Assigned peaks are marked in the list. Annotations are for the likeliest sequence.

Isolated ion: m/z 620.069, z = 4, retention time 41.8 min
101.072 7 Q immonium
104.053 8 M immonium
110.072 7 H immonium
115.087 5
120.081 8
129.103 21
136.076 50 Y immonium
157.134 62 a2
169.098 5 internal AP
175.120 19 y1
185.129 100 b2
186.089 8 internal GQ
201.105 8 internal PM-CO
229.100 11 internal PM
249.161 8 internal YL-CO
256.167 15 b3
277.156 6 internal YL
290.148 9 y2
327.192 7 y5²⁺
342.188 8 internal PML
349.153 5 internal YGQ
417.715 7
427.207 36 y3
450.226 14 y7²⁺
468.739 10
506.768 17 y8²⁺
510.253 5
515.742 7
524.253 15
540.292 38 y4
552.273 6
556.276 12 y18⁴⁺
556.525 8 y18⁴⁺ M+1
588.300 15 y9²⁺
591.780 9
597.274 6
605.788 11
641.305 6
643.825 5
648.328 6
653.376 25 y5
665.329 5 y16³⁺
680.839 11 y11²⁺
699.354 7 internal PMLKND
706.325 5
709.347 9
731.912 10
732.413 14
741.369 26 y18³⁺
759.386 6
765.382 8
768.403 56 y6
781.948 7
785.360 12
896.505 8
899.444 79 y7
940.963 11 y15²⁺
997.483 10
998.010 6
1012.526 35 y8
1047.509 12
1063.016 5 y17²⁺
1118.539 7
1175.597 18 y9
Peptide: LAAPMLKNDYGQYLMDILHDR
Confidence: near certain
Mods: none
Matched intensity: 76%
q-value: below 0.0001
Precursor neutral mass: 2476.247 Da
Stretches of unproven order: L1-A2, K7-Y10, G11-Q12

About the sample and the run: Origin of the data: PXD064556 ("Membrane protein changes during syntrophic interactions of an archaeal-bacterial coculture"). Species in the dataset: Nitratidesulfovibrio vulgaris str. Hildenborough and Methanococcus maripaludis S2. Conditions of this sample: material: whole cells; medium: CCMA medium, anaerobic, 37 °C; time: stationary phase. enzyme=trypsin. Instrument and fragmentation method: Orbitrap Exploris 480, HCD.